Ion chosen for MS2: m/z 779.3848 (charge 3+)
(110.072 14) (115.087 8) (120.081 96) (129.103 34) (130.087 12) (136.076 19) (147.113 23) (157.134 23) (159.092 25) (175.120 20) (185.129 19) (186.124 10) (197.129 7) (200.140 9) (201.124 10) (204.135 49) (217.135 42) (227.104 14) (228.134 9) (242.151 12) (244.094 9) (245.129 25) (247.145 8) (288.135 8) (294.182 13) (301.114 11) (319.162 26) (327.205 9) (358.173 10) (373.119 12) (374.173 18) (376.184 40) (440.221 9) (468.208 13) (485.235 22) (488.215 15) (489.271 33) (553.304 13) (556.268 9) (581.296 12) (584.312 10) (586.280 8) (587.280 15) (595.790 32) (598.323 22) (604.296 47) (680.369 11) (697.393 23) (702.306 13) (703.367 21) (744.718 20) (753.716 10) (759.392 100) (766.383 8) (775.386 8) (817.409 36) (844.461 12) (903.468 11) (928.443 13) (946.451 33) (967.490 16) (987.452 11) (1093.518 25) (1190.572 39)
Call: LAGENIVFASGSPFENVDLGN(+0.98)GK, probability 99%
Formula: C103H158N26O36; Mass error: -0.3 ppm; Backbone bonds with an ion: 17 of 22; Precursor neutral mass: 2335.133 Da; Residues the ladder does not order: L1-A2, E4-N5, A9-S12
Fragment matches:
120.08	immonium F
204.14	y2
604.30	y6
217.14	internal-PF-28
376.18	y4
1190.57	y11
817.41	y8
129.10	y1-18
946.45	y9
489.27	y5
595.79	y11^2+
319.16	y3
245.13	internal-PF
1093.52	y10
697.39	b7
147.11	y1
157.13	a2
485.24	b5
598.32	b6
703.37	y7
185.13	b2
374.17	internal-PFE
587.28	y11-17^2+
488.22	internal-PFEN
928.44	y9-18
468.21	b5-17
242.15	b3
581.30	b6-17
844.46	b8
130.09	y1-17
301.11	internal-GEN
680.37	b7-17
358.17	y4-18
186.12	y2-18
200.14	internal-NI-28
228.13	internal-NI
244.09	internal-EN
327.21	internal-NIV
247.15	internal-VF
586.28	y6-18

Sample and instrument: The peptides come from proteins digested with trypsin. Precursors were fragmented using HCD.